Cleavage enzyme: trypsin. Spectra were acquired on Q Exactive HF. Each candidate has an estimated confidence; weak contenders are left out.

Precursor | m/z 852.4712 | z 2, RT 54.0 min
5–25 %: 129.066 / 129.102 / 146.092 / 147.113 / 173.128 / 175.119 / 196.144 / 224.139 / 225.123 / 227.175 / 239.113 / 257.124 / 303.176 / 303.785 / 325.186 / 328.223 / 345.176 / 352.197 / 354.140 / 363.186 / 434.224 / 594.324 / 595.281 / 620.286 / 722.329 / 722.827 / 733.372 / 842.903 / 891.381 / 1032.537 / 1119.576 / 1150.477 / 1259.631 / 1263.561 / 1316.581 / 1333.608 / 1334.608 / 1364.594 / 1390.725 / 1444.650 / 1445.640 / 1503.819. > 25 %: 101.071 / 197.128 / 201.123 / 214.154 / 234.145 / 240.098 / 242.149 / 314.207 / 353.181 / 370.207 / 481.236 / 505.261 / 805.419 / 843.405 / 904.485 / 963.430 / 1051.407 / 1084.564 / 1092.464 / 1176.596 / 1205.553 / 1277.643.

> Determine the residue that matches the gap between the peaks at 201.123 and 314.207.
Here the gap is 113.084, a match for leucine or isoleucine (L/I) with its residue mass of 113.084.

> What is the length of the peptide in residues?
Number of residues: 15.

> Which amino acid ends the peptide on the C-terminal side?
Arginine, i.e. R.

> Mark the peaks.
y1 +R = 175.119, y2 +Q = 303.176, y4 +YE = 595.281, y6 +PI = 805.419, y7 +V = 904.485, y8 +Q = 1032.537, y9 +S = 1119.576, y10 +G = 1176.596, y11 +T = 1277.643, y12 +L = 1390.725, y13 +I = 1503.819, b2 +TV = 201.123, b3 +I = 314.207, y11-H2O = 1259.631, a2 = 173.128, int. QVP = 325.186, int. ILT = 328.223, immonium Q = 101.071

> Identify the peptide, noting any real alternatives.
TVILTGSQVPIYEQR
ID confidence: almost certain
Looks chimeric with: QLQQLEDDLDAAESK (2+), giving y1 = 147.113, y2 = 234.145, b2 = 242.149, y3 = 363.186, b3 = 370.207, y4 = 434.224, y5 = 505.261, y6 = 620.286, y7 = 733.372, y9 = 963.430, y10 = 1092.464, y11 = 1205.553, y12 = 1333.608